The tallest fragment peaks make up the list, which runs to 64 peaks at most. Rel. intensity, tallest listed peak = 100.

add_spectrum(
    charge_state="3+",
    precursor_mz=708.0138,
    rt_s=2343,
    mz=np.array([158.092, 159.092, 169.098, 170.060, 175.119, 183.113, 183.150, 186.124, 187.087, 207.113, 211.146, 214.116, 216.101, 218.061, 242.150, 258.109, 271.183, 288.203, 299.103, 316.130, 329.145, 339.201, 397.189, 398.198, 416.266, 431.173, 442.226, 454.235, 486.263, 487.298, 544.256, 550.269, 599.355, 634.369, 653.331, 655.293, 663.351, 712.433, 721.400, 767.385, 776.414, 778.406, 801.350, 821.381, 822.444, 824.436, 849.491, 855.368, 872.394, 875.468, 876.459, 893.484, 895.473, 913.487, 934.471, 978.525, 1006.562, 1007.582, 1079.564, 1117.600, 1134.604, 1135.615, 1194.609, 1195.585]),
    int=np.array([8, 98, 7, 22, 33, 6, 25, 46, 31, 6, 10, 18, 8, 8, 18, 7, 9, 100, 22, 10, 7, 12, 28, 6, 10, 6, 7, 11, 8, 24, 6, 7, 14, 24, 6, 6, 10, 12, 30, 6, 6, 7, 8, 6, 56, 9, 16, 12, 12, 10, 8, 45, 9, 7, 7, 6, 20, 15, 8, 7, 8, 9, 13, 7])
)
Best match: (-17.03)-QVWEPLQDTEHLIM(+15.99)DLR
Probability correct: 90%
Mods: cyclisation to pyroglutamate on the N-terminus and oxidation on M14
Elemental formula: C94H144N24O30S
Monoisotopic mass: 2121.0201 Da
Error: -0.2 ppm
Bonds covered: 6 of 16
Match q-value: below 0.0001
Peak assignments:
158.092 y1-NH3
159.092 imm. W
175.119 y1
183.113 a2
288.203 y2
339.201 internal PLQ
397.189 b3
550.269 y4
599.355 y5-CH4SO
663.351 y5
712.433 y6-CH4SO
849.491 y7-CH4SO
895.473 y7-H2O
913.487 y7
1194.609 y10-CH4SO

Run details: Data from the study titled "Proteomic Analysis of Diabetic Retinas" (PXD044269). The analysed material came from Mus musculus. Conditions of this sample: strain: C57BL/6J; material: retina; extract: global proteome (no glycan enrichment). Cleavage enzyme: trypsin. Acquisition details: instrument LTQ Orbitrap Velos, fragmentation HCD.